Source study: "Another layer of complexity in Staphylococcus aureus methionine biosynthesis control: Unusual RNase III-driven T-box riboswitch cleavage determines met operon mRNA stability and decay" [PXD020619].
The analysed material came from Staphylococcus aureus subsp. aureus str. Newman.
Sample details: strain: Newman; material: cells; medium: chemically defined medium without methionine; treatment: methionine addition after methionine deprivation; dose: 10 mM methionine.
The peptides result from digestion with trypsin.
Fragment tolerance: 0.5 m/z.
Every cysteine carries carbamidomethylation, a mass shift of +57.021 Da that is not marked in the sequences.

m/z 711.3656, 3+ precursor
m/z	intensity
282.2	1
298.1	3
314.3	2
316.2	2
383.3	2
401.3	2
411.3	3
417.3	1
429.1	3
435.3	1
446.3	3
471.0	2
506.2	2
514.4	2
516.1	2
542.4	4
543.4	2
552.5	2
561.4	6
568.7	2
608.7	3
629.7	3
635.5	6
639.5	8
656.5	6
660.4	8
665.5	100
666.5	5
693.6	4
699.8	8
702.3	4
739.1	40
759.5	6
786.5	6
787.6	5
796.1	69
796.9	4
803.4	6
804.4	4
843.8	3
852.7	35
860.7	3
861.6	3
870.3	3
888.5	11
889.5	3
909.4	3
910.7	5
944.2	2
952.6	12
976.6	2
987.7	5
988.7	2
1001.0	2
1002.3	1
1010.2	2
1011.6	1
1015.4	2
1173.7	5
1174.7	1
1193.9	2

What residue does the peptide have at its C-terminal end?
Arginine [R].

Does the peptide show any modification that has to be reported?
Yes, this peptide carries a heavy SILAC label on R19.

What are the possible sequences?
1) LDSLLNFPETCPHGGVIPR[Label:13C(6)15N(4)]	99%

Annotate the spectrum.
y10^2 (552.5), y12^2 +PE (665.5), y13^2 +F (739.1), y14^2 +N (796.1), y15^2 +L (852.7), y17^2 +SL (952.6), b5 (542.4), b6 +N (656.5), b7 +F (803.4), b3-H2O (298.1), b4-H2O (411.3), b7-NH3 (786.5), b7 isotope (804.4)

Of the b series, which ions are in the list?
b5, b6 and b7.

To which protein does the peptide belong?
Manganese transport regulator (feoA, A0A0H3K6K5), residues 114 to 132.

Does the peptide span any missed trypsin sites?
None.

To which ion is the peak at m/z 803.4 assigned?
m/z 803.4 is labelled b7, which refers to the first 7 residues (LDSLLNF), charge 1+.